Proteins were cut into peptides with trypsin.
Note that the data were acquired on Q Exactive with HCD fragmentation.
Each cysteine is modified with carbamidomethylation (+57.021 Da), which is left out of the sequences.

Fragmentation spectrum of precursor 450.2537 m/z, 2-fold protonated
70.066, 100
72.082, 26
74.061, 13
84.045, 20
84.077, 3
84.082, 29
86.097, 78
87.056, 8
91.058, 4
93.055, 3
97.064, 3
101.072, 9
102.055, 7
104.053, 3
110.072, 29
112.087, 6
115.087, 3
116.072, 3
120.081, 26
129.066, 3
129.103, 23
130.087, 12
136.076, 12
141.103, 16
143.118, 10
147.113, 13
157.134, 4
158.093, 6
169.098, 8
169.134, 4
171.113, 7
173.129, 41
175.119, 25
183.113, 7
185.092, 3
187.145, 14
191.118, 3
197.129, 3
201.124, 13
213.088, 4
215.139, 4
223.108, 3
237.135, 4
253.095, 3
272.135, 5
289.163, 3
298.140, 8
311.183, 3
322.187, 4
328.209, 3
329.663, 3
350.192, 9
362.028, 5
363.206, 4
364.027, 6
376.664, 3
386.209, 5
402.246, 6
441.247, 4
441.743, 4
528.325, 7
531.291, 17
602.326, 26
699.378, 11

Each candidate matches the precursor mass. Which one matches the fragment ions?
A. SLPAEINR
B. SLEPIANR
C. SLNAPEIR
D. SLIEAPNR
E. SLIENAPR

Chosen: A (SLPAEINR).

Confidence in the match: 99%
Fragment ions: immonium P at 70.066; immonium L/I at 86.097; a2 at 173.129; y5 at 602.326; y1 at 175.119; immonium E-H2O at 84.045; y4 at 531.291; PA-CO internal at 141.103; b2 at 201.124; y6 at 699.378; y6++ at 350.192; PAE internal at 298.140; immonium N at 87.056; PA internal at 169.098; b2-H2O at 183.113; immonium E at 102.055; y3 at 402.246; y1-NH3 at 158.093; immonium R-NH3 at 112.087; y2-NH3 at 272.135; p-NH3++ at 441.743; p-H2O++ at 441.247; y2 at 289.163